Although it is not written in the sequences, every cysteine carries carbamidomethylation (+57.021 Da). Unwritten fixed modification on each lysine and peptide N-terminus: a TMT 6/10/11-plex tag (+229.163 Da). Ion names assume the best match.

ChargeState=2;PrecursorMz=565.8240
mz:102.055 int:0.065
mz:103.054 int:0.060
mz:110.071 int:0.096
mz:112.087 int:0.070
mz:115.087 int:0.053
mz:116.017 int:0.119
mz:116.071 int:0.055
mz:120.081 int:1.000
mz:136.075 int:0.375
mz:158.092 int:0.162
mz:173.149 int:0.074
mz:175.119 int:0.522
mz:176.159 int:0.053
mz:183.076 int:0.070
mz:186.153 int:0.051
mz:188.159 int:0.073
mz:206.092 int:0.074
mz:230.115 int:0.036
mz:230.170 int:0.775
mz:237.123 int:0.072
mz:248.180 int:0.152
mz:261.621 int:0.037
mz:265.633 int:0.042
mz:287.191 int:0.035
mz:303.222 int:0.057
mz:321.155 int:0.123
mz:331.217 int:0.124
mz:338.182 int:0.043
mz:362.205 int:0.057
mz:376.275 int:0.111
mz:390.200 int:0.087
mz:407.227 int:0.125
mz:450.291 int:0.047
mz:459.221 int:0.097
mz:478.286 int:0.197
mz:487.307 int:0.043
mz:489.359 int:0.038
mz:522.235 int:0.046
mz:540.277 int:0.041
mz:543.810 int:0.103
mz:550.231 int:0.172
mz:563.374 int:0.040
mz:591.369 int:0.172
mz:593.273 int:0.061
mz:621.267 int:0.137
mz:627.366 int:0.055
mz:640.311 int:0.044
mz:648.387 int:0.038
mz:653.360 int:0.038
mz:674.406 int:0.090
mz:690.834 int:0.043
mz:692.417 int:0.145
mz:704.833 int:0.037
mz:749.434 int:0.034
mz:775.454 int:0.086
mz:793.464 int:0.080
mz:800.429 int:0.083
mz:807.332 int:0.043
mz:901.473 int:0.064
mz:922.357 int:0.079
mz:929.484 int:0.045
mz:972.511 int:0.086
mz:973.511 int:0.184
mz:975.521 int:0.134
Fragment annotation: y(1) 175.119; y(2) 338.182; y(4) 540.277; y(5) 653.360; y(6) 800.429; b(1) 331.217; b(2) 478.286; b(3) 591.369; b(4) 692.417; b(5) 793.464; y(1)-NH3 158.092; y(2)-NH3 321.155; b(4)-H2O 674.406; b(5)-H2O 775.454; a(1) 303.222; a(2) 450.291; a(3) 563.374; int. FLT 362.205; immonium R-NH3 112.087; immonium F 120.081; immonium Y 136.075; tag ion 230.170
Best hit: TFLTTYR (prob. 99%)
Modifications: only the fixed ones
Theoretical neutral mass: 1129.6334 Da
Error: -0.0 ppm
Bonds covered: 6 of 6
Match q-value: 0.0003

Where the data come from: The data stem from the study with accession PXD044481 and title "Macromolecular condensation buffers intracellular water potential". Source organism: Mus musculus. Sample conditions: material: primary lung fibroblasts; tmt channels: control, hypoosmotic, hyperosmotic, low temperature, high temperature (duplicates) mixed in one run. The enzyme used for digestion was trypsin. Acquisition: HCD on Q Exactive.